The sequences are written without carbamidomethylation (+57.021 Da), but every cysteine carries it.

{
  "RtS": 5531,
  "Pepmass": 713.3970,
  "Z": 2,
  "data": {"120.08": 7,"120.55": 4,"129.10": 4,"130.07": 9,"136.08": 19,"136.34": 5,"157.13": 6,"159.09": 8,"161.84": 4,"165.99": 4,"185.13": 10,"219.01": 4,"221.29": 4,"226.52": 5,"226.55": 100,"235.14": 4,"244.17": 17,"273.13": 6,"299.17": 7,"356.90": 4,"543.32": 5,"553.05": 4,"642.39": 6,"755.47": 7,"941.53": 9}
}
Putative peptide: LANWWIVIGEPK, 99%
Modified residues: none
Mass error: -1.5 ppm
Share of listed intensity explained: 30%
Backbone bonds with an ion: 7 of 11
From protein: RNA helicase (FOMPIDRAFT_1045103, S8EL22)
Position in protein: 2082-2093
Measured neutral mass: 1424.779 Da
Order not shown by the fragments: L1-A2, I8-E10, P11-K12
What each peak is: 244.17: y2, 543.32: y5, 642.39: y6, 755.47: y7, 941.53: y8, 185.13: b2, 299.17: b3, 129.10: y1-H2O, 157.13: a2, 159.09: imm. W

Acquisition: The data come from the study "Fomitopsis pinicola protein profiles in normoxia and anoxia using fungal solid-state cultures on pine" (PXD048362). organism=Fomitopsis pinicola. The proteins underwent trypsin digestion. Instrument of acquisition: Orbitrap Exploris 480.